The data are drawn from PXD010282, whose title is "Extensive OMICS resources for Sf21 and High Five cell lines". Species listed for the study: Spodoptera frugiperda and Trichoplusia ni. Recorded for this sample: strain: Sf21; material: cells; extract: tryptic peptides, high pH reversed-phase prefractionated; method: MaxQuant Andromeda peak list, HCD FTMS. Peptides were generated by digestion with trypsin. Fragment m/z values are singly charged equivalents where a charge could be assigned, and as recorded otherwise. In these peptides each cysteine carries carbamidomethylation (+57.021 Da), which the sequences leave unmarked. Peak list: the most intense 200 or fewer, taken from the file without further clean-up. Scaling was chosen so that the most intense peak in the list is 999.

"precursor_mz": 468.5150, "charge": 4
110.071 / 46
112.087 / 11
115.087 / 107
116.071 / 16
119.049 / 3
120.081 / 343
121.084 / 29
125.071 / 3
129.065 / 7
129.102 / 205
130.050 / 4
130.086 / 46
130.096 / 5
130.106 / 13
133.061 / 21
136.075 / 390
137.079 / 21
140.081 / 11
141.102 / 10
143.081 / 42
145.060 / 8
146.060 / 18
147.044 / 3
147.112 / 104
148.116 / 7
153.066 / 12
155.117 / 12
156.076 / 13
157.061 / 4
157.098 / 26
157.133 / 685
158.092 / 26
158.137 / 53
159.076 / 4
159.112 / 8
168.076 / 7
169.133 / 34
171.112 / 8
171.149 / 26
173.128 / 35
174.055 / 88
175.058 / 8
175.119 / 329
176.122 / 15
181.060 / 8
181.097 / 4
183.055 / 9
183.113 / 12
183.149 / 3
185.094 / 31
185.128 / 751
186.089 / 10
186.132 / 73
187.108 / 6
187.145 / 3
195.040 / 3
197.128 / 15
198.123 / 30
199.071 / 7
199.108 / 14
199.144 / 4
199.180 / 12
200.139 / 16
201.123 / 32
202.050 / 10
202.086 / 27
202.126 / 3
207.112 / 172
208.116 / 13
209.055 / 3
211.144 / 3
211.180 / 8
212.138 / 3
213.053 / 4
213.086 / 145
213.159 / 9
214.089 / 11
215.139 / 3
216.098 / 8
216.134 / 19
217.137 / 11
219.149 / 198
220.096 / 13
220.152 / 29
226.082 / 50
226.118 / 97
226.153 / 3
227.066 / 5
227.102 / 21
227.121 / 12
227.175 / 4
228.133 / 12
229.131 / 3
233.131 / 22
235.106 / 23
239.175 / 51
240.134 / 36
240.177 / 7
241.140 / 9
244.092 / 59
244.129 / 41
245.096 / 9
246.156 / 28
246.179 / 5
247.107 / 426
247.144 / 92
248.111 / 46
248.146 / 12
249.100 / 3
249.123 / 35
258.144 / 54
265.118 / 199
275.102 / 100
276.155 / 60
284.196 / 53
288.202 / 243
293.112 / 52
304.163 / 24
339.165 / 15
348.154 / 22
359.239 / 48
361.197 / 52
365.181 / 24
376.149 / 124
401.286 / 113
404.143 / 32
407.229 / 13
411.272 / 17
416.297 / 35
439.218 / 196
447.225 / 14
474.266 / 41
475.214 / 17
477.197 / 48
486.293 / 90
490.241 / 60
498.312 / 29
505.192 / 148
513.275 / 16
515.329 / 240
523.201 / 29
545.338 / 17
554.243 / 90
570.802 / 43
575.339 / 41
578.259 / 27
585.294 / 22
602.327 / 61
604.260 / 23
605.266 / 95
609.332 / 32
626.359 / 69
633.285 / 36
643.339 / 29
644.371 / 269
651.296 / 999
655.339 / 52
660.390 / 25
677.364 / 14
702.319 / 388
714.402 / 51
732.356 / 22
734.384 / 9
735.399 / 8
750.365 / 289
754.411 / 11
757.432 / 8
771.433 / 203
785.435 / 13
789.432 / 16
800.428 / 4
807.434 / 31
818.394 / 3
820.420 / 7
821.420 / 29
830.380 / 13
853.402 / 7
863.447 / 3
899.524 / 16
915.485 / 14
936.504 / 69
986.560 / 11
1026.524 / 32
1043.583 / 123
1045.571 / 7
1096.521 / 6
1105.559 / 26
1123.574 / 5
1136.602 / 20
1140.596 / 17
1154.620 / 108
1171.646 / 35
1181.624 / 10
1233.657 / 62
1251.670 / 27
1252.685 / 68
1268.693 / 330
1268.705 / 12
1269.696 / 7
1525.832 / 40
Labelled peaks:
m/z 112.087: immonium R-NH3
m/z 120.081: immonium F
m/z 121.084: immonium F 13C
m/z 129.102: y1-H2O
m/z 130.086: y1-NH3
m/z 147.112: y1
m/z 148.116: y1 13C
m/z 200.139: y3-NH3++
m/z 219.149: a2
m/z 220.152: a2 13C
m/z 229.131: b2-H2O
m/z 247.144: b2
m/z 248.146: b2 13C
m/z 416.297: y3
m/z 545.338: y4
m/z 655.339: b13-NH3++
m/z 754.411: y6-NH3
m/z 771.433: y6
m/z 899.524: y7
m/z 986.560: y8
m/z 1043.583: y9
m/z 1154.620: y10-NH3
m/z 1171.646: y10
m/z 1251.670: y11-NH3
m/z 1268.693: y11
m/z 1269.696: y11 13C
m/z 1525.832: y14
What it could be:
* VFVGSLPQGSKPEELRK (99%)
PTMs: none
Elemental formula: C84H139N23O25
Calculated monoisotopic mass: 1870.0312 Da
Mass error: -0.2 ppm
Share of listed intensity explained: 18%
Bond coverage: 11 of 16
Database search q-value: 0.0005
Observed mass: 1870.031 Da
Order not fixed by the main ion series: V1-F2, G4-L6, P12-E13, L15-R16